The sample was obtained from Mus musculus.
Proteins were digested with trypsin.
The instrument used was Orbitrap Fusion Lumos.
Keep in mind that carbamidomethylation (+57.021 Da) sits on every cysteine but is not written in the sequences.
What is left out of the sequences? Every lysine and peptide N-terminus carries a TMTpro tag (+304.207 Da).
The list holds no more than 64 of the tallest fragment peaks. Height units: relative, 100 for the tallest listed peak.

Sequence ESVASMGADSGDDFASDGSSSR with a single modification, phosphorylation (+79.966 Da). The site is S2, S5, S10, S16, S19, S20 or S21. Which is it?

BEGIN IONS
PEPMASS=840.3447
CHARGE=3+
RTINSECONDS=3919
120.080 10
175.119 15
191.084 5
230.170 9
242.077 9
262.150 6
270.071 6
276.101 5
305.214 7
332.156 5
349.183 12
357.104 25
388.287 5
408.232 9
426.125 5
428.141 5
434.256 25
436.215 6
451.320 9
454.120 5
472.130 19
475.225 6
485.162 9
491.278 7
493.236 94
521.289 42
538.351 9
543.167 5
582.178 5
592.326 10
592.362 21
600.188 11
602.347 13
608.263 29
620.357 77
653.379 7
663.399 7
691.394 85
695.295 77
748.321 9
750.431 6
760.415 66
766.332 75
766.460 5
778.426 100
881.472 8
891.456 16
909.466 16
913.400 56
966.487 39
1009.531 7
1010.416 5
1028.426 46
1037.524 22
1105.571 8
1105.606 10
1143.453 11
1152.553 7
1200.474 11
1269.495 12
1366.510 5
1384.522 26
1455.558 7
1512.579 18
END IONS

S10, not S5, is consistent with b5 at 778.426, b7 at 966.487 and b8 at 1037.524. Agreement with y7 at 695.295, y8 at 766.332 and y9 at 913.400 is found for S10 but not for S16. On the basis of b3 at 620.357, b4 at 691.394 and b5 at 778.426, the site that fits is S10, not S2. The location is S10: ESVASMGADS(ph)GDDFASDGSSSR.

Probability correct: 99%
Identified fragments:
- imm. F, 120.080
- y1, 175.119
- y2, 262.150
- internal SMG, 276.101
- tag ion, 305.214
- y3-NH3, 332.156
- y3, 349.183
- b1, 434.256
- y4, 436.215
- y5-H2O, 475.225
- y5, 493.236
- b2, 521.289
- a3, 592.362
- b3-H2O, 602.347
- y6, 608.263
- b3, 620.357
- a4, 663.399
- b4, 691.394
- y7, 695.295
- y8-H2O, 748.321
- a5, 750.431
- b5-H2O, 760.415
- y8, 766.332
- b5, 778.426
- a6, 881.472
- b6-H2O, 891.456
- b6, 909.466
- y9, 913.400
- b7, 966.487
- a8, 1009.531
- y10-H2O, 1010.416
- y10, 1028.426
- b8, 1037.524
- y11, 1143.453
- b9, 1152.553
- y12, 1200.474
- y13-H3PO4, 1269.495
- y14-H3PO4, 1384.522
- y15-H3PO4, 1455.558
- y16-H3PO4, 1512.579